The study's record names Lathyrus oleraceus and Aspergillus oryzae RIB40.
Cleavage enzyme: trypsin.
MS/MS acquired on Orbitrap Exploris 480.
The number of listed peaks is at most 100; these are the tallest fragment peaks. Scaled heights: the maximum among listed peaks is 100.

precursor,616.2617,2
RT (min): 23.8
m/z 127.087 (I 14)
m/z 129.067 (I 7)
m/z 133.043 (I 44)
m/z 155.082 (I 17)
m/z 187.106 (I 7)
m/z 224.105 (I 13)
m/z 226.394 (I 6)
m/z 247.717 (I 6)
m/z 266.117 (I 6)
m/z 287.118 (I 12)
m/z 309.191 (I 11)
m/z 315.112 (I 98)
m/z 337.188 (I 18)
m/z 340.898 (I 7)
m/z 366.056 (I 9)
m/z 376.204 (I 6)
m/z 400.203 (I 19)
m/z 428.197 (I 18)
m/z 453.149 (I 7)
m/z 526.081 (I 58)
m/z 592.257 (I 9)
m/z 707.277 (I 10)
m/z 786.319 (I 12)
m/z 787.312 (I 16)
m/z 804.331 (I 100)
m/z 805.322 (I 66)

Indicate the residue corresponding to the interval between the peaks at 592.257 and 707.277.
A gap of 115.020 fits aspartate (D), residue mass 115.027.

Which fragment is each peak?
592.257,y5
707.277,y6
804.331,y7
155.082,b2
315.112,b3
428.197,b4
786.319,y7-18
787.312,y7-17
127.087,a2
287.118,a3
400.203,a4
133.043,imm C(cam)

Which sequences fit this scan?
{"GPC[Carbamidomethyl]IPDGNC[Carbamidomethyl]NK": 0.99}

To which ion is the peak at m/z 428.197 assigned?
The signal at m/z 428.197 is annotated b4: the first 4 residues (GPCI), charge 1+.

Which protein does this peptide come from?
Defensin-2 (P81930, Pisum sativum), residues 12 to 22.

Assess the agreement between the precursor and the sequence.
From the calculated m/z, 616.2633, an error of -2.7 ppm follows.